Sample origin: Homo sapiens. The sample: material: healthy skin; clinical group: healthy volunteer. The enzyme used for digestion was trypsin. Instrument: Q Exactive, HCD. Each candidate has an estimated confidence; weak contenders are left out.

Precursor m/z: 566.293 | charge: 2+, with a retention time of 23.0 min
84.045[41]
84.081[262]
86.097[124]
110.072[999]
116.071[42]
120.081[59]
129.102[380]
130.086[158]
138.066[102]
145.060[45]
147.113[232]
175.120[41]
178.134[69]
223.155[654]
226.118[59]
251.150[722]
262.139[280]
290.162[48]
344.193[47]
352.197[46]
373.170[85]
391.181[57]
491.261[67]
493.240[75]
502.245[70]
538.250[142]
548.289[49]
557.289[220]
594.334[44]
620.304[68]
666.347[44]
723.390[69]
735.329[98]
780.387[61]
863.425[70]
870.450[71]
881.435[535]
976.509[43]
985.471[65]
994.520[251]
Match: HLTNKFEDK (prob. 99%)
Modified residues: none | Intensity explained: 90% | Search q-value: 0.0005 | Termini: one end was not made by the enzyme | Order not fixed by the main ion series: none
Peak annotations:
* 84.05 = immonium E-H2O
* 84.08 = immonium K-NH3
* 86.10 = immonium L/I
* 110.07 = immonium H
* 120.08 = immonium F
* 129.10 = y1-H2O+
* 130.09 = y1-NH3+
* 147.11 = y1+
* 223.16 = a2+
* 251.15 = b2+
* 262.14 = y2+
* 344.19 = int. TNK
* 352.20 = b3+
* 373.17 = y3-H2O+
* 391.18 = y3+
* 491.26 = int. TNKF
* 493.24 = b8++
* 538.25 = y4+
* 557.29 = p-H2O++
* 594.33 = b5+
* 666.35 = y5+
* 723.39 = b6-H2O+
* 780.39 = y6+
* 863.43 = y7-H2O+
* 870.45 = b7+
* 881.44 = y7+
* 976.51 = y8-H2O+
* 985.47 = b8+
* 994.52 = y8+